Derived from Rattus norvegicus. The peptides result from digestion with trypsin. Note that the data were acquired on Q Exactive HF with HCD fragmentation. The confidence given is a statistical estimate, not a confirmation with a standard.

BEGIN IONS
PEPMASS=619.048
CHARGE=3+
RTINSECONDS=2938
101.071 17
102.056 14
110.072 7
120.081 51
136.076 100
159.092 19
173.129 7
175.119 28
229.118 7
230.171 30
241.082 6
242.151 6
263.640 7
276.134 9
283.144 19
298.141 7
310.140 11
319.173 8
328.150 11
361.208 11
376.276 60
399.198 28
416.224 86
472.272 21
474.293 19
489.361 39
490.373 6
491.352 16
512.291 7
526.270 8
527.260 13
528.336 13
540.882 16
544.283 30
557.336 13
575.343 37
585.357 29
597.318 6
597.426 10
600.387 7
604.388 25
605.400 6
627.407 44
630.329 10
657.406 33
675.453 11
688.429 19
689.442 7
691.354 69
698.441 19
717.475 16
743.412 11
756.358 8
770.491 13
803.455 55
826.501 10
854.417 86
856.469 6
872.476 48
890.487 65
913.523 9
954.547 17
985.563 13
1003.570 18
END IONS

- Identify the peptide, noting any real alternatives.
  (+229.16)-GQIVPTELAIDLK(+229.16)
How sure: confident, 99%
Alternative assignments: none close

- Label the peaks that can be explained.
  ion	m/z
imm(Q)	101.07
imm(E)	102.06
intact tag	230.17
y1	376.28
y2	489.36
b3	528.34
y8-H2O^2	557.34
y3	604.39
b4	627.41
y4	717.48
b7	954.55
Probable co-eluting peptide: (+229.16)-MITLDSIYFQPGSR (3+), giving y1 175.12, y3 319.17, y4 416.22, b2 474.29, y5 544.28, b3 575.34, b4 688.43, y6 691.35, b5 803.46, y7 854.42, b6 890.49, b7 1003.57